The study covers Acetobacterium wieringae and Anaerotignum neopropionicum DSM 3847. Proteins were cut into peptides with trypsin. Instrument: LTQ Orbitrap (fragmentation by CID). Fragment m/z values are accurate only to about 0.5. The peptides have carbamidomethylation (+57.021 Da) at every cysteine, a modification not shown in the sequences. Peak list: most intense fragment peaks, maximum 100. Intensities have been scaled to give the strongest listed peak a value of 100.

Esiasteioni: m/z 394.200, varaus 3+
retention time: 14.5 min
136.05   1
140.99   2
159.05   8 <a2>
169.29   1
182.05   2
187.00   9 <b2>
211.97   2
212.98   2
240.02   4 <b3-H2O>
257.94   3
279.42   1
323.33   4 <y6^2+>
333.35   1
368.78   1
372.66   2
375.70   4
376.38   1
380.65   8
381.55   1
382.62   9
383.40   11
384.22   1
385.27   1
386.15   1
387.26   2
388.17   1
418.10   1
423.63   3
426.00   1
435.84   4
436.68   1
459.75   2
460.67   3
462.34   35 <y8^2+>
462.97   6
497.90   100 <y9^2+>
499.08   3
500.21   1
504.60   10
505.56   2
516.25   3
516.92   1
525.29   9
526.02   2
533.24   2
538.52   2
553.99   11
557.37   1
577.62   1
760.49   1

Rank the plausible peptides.
DAAYDIEGAKK (prob. 0.99)

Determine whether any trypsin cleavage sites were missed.
1 missed: after K10.

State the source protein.
Glutathione transport system permease protein GsiD (gsiD_2, A0A1F2PIM9, Acetobacterium wieringae), residues 620 to 630; the same sequence is also encoded elsewhere (other genes: 1).